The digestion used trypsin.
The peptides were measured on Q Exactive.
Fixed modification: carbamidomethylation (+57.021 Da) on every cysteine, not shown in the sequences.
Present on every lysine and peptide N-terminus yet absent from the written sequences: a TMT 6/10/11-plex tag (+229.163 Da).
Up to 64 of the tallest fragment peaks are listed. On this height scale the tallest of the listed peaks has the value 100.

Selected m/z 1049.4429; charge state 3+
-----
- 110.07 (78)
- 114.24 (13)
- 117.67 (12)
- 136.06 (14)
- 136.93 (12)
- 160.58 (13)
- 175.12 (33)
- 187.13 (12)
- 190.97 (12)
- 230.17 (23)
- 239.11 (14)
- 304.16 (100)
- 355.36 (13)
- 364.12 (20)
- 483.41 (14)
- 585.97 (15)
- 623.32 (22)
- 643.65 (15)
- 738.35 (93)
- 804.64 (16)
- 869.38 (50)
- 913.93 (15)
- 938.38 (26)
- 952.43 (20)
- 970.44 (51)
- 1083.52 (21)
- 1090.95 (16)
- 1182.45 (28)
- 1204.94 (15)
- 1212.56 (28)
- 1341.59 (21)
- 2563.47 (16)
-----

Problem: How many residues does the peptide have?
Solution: Length: 23 residues.

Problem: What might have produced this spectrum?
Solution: TYEDMTLEELEDHEDEFNEEDER
Probability: 99%

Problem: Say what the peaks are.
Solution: 175.12 -> y1 +R; 304.16 -> y2 +E; 938.38 -> y7; 1182.45 -> y9 +DE; 623.32 -> b3 +TYE; 738.35 -> b4 +D; 869.38 -> b5 +M; 970.44 -> b6 +T; 1083.52 -> b7 +L; 1212.56 -> b8 +E; 1341.59 -> b9 +E; 952.43 -> b6-H2O; 110.07 -> immonium H; 230.17 -> whole tag

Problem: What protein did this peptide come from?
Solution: Phosducin-like protein 3 (PDCL3, Q9H2J4), residues 47 to 69.

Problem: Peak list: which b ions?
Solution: b3, b4, b5, b6, b7, b8 and b9.